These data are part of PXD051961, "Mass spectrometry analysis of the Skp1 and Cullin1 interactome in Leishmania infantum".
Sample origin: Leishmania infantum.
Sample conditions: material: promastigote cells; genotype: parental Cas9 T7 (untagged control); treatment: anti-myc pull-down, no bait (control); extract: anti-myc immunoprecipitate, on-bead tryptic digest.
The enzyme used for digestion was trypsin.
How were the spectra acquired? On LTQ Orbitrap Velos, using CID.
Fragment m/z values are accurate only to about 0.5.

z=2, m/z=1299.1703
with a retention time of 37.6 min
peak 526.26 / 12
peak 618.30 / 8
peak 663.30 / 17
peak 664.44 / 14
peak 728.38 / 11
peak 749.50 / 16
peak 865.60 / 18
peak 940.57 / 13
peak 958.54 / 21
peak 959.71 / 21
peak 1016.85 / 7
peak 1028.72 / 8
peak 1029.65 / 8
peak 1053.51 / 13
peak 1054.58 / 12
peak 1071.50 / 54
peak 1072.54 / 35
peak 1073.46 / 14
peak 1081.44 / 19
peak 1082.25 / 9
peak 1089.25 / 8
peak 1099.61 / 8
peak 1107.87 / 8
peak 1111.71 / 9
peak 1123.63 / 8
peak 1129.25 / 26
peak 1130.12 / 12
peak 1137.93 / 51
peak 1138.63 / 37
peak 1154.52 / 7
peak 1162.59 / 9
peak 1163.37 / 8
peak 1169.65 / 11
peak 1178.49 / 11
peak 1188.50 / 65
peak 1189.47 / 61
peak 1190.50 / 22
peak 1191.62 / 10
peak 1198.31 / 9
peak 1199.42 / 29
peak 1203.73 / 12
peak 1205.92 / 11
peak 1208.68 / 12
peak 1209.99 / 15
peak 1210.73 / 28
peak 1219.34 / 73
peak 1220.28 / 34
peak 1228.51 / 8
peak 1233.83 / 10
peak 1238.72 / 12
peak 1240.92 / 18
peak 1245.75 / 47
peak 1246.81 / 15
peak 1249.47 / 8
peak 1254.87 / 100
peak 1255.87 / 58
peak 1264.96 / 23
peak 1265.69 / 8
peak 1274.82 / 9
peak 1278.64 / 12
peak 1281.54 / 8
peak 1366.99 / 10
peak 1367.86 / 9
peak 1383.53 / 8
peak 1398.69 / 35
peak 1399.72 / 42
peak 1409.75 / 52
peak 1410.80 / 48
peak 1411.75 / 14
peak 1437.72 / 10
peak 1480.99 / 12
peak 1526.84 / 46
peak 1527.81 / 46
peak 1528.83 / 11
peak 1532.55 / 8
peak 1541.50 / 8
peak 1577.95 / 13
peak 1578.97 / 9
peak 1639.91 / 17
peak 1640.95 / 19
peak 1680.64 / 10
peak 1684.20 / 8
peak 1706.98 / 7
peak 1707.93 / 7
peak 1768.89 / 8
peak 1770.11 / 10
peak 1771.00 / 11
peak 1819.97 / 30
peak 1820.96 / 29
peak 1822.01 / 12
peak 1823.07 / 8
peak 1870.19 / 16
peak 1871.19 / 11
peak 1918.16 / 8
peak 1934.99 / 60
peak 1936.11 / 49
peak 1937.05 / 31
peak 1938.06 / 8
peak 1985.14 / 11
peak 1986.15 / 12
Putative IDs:
#1 IEQELDTEIKPIPAEIDPELYAA [confident, 99%]
Formula: C117H185N25O41
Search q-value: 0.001
Stretches of unproven order: I1-L5, P11-I12, P13-A14, P18-Y21
Explained peaks:
- 1254.87: b22++
- 1219.34: b21++
- 1188.50: y11
- 1189.47: y11 iso1
- 1934.99: b17
- 1071.50: b9
- 1409.75: b12
- 1936.11: b17 iso1
- 1410.80: b12 iso1
- 1526.84: y14
- 1527.81: y14 iso1
- 1072.54: b9 iso1
- 1398.69: y13
- 1819.97: b16
- 1820.96: b16 iso1
- 958.54: b8
- 1640.95: y15 iso1
- 663.30: y6
- 1639.91: y15
- 1577.95: b14
- 1053.51: b9-H2O
- 1278.64: b11-H2O
- 1986.15: y18 iso1
- 1985.14: y18
- 728.38: b6
- 1578.97: b14 iso1
- 1768.89: y16
- 1707.93: b15 iso1
- 1706.98: b15